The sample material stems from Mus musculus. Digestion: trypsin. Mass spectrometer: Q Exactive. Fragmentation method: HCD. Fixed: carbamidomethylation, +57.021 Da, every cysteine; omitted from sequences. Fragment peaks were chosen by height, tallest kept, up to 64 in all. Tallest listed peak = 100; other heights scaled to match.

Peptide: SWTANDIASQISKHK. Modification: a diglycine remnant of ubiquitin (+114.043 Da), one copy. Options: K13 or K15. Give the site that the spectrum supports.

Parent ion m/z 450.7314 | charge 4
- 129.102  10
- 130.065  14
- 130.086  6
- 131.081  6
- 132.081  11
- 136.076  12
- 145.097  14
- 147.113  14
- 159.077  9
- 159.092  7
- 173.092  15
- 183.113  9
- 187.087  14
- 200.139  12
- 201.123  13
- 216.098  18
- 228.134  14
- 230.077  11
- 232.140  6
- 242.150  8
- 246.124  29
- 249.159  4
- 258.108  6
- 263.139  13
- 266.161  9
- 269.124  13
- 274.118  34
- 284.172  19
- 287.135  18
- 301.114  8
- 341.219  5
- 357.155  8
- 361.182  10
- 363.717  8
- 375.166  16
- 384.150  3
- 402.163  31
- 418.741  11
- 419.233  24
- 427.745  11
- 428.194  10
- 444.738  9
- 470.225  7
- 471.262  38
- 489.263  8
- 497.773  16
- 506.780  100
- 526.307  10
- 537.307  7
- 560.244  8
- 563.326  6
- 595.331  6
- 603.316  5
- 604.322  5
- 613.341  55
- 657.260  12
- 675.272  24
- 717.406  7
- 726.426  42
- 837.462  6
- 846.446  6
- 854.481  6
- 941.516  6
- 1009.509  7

Modification at K13 explains y(1) at 147.113 and y(2) at 284.172; modification at K15 does not. The peptide is SWTANDIASQISK[GG]HK; the site is K13.

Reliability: firm, 99%
Fragment annotation: y(1) 147.113, y(2) 284.172, y(3) 526.307, y(4) 613.341, y(5) 726.426, y(5)(2+) 363.717, y(6) 854.481, y(6)(2+) 427.745, y(7) 941.516, y(7)(2+) 471.262, y(8)(2+) 506.780, y(9)(2+) 563.326, b(2) 274.118, b(3) 375.166, b(5) 560.244, b(6) 675.272, y(1)-18 129.102, y(1)-17 130.086, y(2)-18 266.161, y(4)-18 595.331, y(6)-17 837.462, y(6)-18(2+) 418.741, y(6)-17(2+) 419.233, y(8)-18(2+) 497.773, b(3)-18 357.155, b(4)-18 428.194, b(6)-18 657.260, a(2) 246.124, internal AS-28 131.081, internal TA-28 145.097, internal AS 159.077, internal TA 173.092, internal IS-18 183.113, internal IS 201.123, internal SQ 216.098, internal ND 230.077, internal QI 242.150, internal TAN-18 269.124, internal TAN 287.135, internal AND 301.114, internal TAND 402.163, imm. W 159.092